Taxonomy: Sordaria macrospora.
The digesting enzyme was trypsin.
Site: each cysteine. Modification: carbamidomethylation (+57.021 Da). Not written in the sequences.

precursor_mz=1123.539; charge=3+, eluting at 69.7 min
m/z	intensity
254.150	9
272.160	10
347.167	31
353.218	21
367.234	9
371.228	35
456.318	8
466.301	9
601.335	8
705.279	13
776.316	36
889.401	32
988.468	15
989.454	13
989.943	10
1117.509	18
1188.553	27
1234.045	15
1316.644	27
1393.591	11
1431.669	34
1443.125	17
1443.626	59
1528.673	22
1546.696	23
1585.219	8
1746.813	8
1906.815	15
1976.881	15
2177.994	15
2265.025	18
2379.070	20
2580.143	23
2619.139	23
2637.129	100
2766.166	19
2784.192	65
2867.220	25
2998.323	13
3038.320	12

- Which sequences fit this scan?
  TVIGITFGNSNSSIACTVDDKAEVIANEDGDR
Estimated confidence: 99%

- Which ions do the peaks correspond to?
  347.167  y3
705.279  y6
776.316  y7
889.401  y8
988.468  y9
1117.509  y10
1188.553  y11
1316.644  y12
1431.669  y13
1546.696  y14
1746.813  y16
2177.994  y20
2265.025  y21
2379.070  y22
2580.143  y24
371.228  b4
1528.673  y14-H2O
2619.139  y25-H2O
353.218  b4-H2O
466.301  b5-H2O
254.150  internal GIT-H2O
272.160  internal GIT